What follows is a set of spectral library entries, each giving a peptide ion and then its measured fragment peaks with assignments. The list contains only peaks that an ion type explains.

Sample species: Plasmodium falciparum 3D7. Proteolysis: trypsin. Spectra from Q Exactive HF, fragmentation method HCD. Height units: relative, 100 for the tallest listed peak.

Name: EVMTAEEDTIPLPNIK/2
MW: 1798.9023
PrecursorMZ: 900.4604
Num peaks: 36
129.102 6 y1-H2O
130.086 5 y1-NH3
147.113 8 y1
173.092 6 int TA
201.123 32 a2
205.100 4 int MT-CO
211.107 6 b2-H2O
212.103 21 int PN
215.085 9 int MT-H2O
229.118 30 b2
233.095 7 int MT
260.197 8 y2
302.134 5 int TAE
325.187 16 int LPN
342.147 7 b3-H2O
360.158 5 b3
374.241 5 y3
422.241 4 int PLPN
431.174 3 int TAEE
433.173 4 int MTAE
443.196 10 b4-H2O
454.266 9 y4-NH3
471.292 100 y4
514.232 6 b5-H2O
535.323 10 int PLPNI
584.376 5 y5
643.279 3 b6-H2O
661.286 3 b6
681.430 79 y6
794.510 6 y7
895.564 6 y8
1010.598 7 y9
1139.635 8 y10
1268.679 9 y11
1339.713 7 y12
1440.778 5 y13
Posterior probability: 99%

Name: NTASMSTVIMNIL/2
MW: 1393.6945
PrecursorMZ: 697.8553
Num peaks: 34
104.053 83 imm(M)
132.102 13 y1
188.102 43 a2
198.087 23 b2-H2O
199.071 14 b2-NH3
200.139 75 int NI-CO
213.159 7 int VI
216.098 92 b2
217.136 13 int IM-CO
228.133 30 int NI
245.132 17 int IM
245.186 27 y2
246.090 100 int MN
269.124 10 b3-H2O
270.111 6 b3-NH3
270.144 13 int STV-H2O
287.135 18 b3
288.157 8 int STV
356.155 22 b4-H2O
359.176 55 int IMN
374.167 21 b4
401.237 8 int STVI
472.257 10 y4-H2O
487.195 18 b5-H2O
505.208 9 b5
675.274 22 b7-H2O
676.269 8 b7-NH3
693.285 8 b7
774.346 50 b8-H2O
775.334 22 b8-NH3
792.351 15 b8
887.421 17 b9-H2O
888.410 14 b9-NH3
905.433 15 b9
Posterior probability: 99%